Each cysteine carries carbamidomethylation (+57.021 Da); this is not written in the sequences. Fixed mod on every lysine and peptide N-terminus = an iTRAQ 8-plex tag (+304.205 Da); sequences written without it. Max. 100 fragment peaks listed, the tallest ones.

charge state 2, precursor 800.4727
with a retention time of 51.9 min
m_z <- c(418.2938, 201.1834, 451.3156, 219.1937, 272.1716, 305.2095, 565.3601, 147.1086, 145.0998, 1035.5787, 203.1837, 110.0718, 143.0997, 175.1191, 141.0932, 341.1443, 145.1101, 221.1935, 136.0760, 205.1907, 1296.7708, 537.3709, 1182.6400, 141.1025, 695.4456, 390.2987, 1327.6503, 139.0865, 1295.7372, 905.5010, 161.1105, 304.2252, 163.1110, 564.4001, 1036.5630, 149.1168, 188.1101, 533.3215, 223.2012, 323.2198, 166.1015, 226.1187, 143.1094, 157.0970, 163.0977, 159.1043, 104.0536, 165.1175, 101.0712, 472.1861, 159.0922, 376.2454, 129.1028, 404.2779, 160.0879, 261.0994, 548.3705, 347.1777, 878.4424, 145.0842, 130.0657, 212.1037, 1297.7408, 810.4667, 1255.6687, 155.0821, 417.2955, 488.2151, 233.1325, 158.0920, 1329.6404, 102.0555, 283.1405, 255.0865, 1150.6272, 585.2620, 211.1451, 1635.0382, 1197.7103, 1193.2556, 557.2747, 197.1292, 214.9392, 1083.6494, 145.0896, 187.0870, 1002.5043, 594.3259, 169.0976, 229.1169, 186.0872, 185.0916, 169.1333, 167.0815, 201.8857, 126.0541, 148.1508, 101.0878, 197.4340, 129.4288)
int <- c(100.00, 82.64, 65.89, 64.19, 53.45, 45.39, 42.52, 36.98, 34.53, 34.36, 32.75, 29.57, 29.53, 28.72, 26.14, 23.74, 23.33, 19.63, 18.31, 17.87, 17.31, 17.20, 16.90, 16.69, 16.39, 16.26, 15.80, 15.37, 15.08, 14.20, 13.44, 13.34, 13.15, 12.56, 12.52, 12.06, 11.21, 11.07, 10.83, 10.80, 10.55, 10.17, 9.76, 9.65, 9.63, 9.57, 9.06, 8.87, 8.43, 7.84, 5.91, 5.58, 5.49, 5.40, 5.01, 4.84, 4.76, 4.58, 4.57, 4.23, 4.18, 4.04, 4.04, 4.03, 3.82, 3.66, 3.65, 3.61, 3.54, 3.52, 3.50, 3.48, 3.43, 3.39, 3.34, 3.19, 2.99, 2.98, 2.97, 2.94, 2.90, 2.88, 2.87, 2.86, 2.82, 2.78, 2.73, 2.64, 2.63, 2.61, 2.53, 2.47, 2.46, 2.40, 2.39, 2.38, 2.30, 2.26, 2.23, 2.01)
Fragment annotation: 451.3156 (y1+ +K), 564.4001 (y2+ +L), 695.4456 (y3+ +M), 810.4667 (y4+ +D), 1035.5787 (y6+ +PQ), 1182.6400 (y7+ +F), 418.2938 (b1+ +I), 565.3601 (b2+ +F), 905.5010 (b5+ +PQD), 390.2987 (a1+), 537.3709 (a2+), 341.1443 (int PQD), 472.1861 (int PQDM), 488.2151 (int FPQD), 101.0712 (imm(Q)), 104.0536 (imm(M)), 305.2095 (whole tag)
Candidate sequences: {"IFPQDMLK": "confident, 98%"}
Elemental formula: C60[13C]14H122N16[15N]2O18S | Calculated mass: 1598.9316 Da | Error: -0.4 ppm | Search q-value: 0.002 | Order not shown by the fragments: P3-Q4

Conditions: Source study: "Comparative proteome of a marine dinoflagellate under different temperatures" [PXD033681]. The analysed material came from Prorocentrum donghaiense. Conditions of this sample: material: cells; medium: K medium in filtered seawater (30 psu); itraq mix: 19, 22, 25 and 28 °C, two biological replicates each. Protein cleavage by trypsin. Spectra were acquired by HCD fragmentation; the instrument was Q Exactive.